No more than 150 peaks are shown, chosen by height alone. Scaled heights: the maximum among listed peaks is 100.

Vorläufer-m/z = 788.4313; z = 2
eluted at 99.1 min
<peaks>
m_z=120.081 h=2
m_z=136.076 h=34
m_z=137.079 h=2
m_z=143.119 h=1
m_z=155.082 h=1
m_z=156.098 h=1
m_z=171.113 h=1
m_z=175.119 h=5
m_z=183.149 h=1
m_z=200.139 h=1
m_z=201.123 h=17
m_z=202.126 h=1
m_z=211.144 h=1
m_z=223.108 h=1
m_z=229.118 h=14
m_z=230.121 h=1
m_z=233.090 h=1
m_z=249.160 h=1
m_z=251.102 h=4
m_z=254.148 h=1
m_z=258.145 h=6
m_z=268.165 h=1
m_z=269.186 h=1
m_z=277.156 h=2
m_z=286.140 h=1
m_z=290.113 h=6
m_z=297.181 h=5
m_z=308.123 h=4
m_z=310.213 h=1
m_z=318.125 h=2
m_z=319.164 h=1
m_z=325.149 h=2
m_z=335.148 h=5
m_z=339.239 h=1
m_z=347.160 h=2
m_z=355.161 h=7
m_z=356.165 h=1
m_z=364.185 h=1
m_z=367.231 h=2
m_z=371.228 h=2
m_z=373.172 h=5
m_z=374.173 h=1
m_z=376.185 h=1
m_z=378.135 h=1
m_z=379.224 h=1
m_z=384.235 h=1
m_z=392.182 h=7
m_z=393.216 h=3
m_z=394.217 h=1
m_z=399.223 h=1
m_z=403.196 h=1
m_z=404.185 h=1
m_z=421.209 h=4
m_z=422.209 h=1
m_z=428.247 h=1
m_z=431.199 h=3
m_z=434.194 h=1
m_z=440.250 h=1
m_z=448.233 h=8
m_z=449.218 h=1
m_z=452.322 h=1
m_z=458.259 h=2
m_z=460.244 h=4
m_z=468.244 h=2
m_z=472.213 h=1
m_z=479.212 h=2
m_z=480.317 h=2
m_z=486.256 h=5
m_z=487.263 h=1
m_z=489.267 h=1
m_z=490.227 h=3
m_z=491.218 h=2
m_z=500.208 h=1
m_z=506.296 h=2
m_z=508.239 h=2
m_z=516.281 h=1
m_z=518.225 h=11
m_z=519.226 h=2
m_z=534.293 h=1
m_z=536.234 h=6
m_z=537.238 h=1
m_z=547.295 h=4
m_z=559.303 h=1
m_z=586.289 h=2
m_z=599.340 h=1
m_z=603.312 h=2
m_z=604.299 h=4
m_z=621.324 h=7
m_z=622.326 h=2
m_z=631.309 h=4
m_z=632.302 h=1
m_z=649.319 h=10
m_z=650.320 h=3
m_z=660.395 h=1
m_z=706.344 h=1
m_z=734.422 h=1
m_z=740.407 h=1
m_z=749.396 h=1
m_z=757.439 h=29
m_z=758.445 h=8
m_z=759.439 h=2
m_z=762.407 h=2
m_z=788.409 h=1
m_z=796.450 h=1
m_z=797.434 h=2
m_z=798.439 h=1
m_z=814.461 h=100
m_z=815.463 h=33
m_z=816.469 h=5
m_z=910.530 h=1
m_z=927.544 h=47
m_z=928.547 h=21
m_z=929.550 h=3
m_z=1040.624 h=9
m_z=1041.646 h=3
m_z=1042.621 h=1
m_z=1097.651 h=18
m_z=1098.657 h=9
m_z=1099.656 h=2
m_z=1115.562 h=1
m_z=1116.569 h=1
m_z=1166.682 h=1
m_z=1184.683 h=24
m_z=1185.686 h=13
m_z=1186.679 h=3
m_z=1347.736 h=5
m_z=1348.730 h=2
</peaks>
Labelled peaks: 175.119 y1; 335.148 y2; 448.233 y3; 757.439 y6; 814.461 y7; 927.544 y8; 1040.624 y9; 1097.651 y10; 1184.683 y11; 1347.736 y12; 229.118 b2; 392.182 b3; 479.212 b4; 536.234 b5; 649.319 b6; 762.407 b7; 318.125 y2-NH3; 740.407 y6-NH3; 797.434 y7-NH3; 399.223 y7-NH3 2+; 1166.682 y11-H2O; 518.225 b5-H2O; 631.309 b6-H2O; 201.123 a2; 364.185 a3; 508.239 a5; 621.324 a6; 143.119 internal GL-CO; 155.082 internal GP; 171.113 internal GL; 183.149 internal PL-CO; 211.144 internal PL; 223.108 internal YS-CO; 233.090 internal YS-H2O; 249.160 internal LY-CO; 251.102 internal YS; 258.145 internal SGL; 268.165 internal IGP; 277.156 internal LY; 290.113 internal YSG-H2O; 308.123 internal YSG; 310.213 internal PLV; 367.231 internal GPLV; 371.228 internal SGLI; 421.209 internal LYSG; 136.076 Y immonium; 137.079 Y immonium iso1; 202.126 a2 iso1; 230.121 b2 iso1; 422.209 internal LYSG iso1; 519.226 b5-H2O iso1; 537.238 b5 iso1; 622.326 a6 iso1; 650.320 b6 iso1; 758.445 y6 iso1; 798.439 y7-NH3 iso1; 815.463 y7 iso1; 816.469 y7 iso2; 928.547 y8 iso1; 929.550 y8 iso2; 1098.657 y10 iso1; 1099.656 y10 iso2; 1185.686 y11 iso1; 1186.679 y11 iso2; 1348.730 y12 iso1
Possible sequences:
#1 DLYSGLIGPLVIC[Carbamidomethyl]R - very high
Calculated mass: 1574.8490 Da
Matched intensity: 83%
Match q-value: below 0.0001
Observed mass: 1574.848 Da
Order taken from the database: D1-L2, P9-V11

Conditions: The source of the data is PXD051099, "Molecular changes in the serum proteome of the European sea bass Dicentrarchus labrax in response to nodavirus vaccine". This sample is of Dicentrarchus labrax origin. Protease for the digest: trypsin. Note that the instrument was Orbitrap Exploris 480.